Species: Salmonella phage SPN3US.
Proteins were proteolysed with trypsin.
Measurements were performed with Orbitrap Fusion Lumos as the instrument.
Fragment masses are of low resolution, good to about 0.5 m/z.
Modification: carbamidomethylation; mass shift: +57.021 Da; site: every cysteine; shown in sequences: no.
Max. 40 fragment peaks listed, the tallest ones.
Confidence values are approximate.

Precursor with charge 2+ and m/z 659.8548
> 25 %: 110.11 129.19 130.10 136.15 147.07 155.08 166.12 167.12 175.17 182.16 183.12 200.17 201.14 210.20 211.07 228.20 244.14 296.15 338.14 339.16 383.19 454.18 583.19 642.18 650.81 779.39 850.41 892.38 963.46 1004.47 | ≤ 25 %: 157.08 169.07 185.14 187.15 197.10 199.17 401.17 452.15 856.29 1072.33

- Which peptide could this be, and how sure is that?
  QVQLAPVEGSYK, probability 0.99

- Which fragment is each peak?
  136.15 → imm Y
147.07 → y1+
200.17 → a2+
210.20 → b2-H2O+
211.07 → b2-NH3+
228.20 → b2+
338.14 → b3-H2O+
339.16 → b3-NH3+
452.15 → b4-NH3+
454.18 → y4+
583.19 → y5+
650.81 → precursor-H2O++
779.39 → y7+
850.41 → y8+
963.46 → y9+

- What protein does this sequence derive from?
  Receptor-recognising protein Gp38 domain-containing protein (SPN3US_0155, G5DEP8), residues 279 to 290.